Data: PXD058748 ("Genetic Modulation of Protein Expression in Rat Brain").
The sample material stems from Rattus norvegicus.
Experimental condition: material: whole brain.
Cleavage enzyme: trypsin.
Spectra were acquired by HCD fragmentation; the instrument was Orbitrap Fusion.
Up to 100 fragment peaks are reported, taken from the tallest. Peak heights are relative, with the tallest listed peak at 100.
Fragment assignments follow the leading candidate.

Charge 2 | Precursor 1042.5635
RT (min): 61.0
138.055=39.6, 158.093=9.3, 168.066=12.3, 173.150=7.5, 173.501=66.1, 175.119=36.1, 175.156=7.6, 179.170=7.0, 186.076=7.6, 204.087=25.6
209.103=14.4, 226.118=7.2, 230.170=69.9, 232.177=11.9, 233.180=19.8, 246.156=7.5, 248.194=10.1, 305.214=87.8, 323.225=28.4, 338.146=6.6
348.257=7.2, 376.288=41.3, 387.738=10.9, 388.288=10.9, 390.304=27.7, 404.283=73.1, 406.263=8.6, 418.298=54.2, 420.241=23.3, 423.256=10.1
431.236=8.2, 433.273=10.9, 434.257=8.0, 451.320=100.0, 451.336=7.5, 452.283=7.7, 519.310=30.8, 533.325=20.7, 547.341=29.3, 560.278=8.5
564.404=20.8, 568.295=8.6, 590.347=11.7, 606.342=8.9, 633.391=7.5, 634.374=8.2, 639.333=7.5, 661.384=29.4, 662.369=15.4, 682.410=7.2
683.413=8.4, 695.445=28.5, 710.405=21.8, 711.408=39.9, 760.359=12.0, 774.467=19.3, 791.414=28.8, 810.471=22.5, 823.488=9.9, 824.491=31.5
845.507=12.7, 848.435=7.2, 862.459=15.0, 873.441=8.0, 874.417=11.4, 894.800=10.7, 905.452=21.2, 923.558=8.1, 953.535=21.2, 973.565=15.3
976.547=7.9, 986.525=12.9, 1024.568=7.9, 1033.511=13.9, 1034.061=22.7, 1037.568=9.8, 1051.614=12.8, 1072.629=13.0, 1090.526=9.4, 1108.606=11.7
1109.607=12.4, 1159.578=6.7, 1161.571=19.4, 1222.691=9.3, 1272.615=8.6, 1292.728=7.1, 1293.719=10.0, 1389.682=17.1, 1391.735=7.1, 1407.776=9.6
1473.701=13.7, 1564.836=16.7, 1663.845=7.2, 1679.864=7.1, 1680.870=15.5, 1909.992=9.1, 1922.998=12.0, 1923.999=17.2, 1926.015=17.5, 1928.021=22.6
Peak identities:
- 451.320: y1
- 564.404: y2
- 695.445: y3
- 810.471: y4
- 923.558: y5
- 1051.614: y7
- 1293.719: y9
- 404.283: b1
- 533.325: b2
- 662.369: b3
- 791.414: b4
- 905.452: b5
- 1033.511: b6
- 1090.526: b7
- 1161.571: b8
- 1389.682: b10
- 376.288: a1
- 634.374: a3
- 305.214: cleaved tag
What it could be:
#1 [TMTpro]-VEEENQGAIDMIK[TMTpro] (0.99)
Modifications: a TMTpro tag on the N-terminus and a TMTpro tag on K13
Elemental formula: C77[13C]14H152N18[15N]4O30S
Precursor error: +0.4 ppm
Explained intensity: 31%
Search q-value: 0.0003
Organism: Rattus norvegicus
Precursor neutral mass: 2083.112 Da
Order not fixed by the main ion series: none
Probable co-eluting peptide: [TMTpro]-VDSANALANGLIAGGHAAR, charge 2, m/z 1041.57; its peaks: y1 175.119, y2 246.156, b2 519.310, y6 568.295, b3 606.342, y7 639.333, b6 862.459